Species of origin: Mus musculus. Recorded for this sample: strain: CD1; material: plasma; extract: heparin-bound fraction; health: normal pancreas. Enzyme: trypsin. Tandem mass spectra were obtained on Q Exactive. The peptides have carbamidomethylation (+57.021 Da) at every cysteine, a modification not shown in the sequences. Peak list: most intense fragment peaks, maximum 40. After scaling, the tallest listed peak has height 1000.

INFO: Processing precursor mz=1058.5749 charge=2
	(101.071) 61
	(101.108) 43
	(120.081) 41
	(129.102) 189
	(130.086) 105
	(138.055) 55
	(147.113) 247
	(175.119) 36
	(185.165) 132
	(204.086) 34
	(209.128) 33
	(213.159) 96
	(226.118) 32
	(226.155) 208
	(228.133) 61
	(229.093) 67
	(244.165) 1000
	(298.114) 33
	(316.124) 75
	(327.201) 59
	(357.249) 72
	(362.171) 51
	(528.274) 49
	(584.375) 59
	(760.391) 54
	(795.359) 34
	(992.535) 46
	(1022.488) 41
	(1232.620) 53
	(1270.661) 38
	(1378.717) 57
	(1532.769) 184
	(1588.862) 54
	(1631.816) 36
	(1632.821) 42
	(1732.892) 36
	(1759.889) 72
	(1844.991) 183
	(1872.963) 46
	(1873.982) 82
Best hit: LVNNSPLPQSVVFDVQIPK with a sodium ion in place of a proton (+21.982 Da) (unlocalised), probability 0.90
Protein's organism: Mus musculus
Labelled peaks:
244.165  y2
147.113  y1
226.155  y2-H2O
129.102  y1-H2O
1532.769  b14
185.165  a2
130.086  y1-NH3
213.159  b2
316.124  int(NNS)
1759.889  b16
357.249  y3
229.093  int(NN)
228.133  int(VQ)
101.071  imm. Q
327.201  b3
584.375  y5
1378.717  y12
1588.862  y14
528.274  b5
1872.963  b17
101.108  imm. K
1632.821  b15 iso1
120.081  imm. F
1631.816  b15
298.114  int(NNS-H2O)
226.118  int(PQ)